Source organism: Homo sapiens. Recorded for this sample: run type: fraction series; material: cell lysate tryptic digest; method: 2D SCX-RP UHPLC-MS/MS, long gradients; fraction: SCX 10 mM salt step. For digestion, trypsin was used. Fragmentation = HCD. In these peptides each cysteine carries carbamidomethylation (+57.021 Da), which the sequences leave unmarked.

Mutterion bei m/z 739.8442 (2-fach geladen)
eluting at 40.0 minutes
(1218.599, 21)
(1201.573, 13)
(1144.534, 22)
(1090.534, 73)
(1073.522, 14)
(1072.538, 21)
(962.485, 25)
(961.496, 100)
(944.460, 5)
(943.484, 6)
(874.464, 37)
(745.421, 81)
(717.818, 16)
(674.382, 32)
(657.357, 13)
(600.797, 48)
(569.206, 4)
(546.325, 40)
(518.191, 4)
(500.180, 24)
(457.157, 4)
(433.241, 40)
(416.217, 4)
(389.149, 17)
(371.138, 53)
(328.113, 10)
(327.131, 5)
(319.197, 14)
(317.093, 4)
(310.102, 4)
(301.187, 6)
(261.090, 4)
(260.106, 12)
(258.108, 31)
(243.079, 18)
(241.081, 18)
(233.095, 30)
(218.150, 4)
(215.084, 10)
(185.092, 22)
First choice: EMQQ[Deamidated]SEAQINTAK (prob. 99%)
Monoisotopic mass: 1477.6719 Da
Precursor mass error: +1.3 ppm
Share of listed intensity explained: 80%
Bond coverage: 10 of 12
From protein: Probable ATP-dependent RNA helicase DDX27 (DDX27, Q96GQ7)
Location: 591-603
Taxon: Homo sapiens
Fragment matches:
y2: 218.15
y3: 319.20
y4: 433.24
y5: 546.33
y6: 674.38
y7: 745.42
y8: 874.46
y9: 961.50
y10: 1090.53
y11: 1218.60
b2: 261.09
b3: 389.15
b4: 518.19
y3-H2O: 301.19
y4-NH3: 416.22
y6-NH3: 657.36
y9-H2O: 943.48
y9-NH3: 944.46
y11-NH3: 1201.57
y11-H2O^2+: 600.80
b2-H2O: 243.08
b3-H2O: 371.14
b4-H2O: 500.18
a2: 233.10
int(QQ[Deamidated]): 258.11
int(MQ): 260.11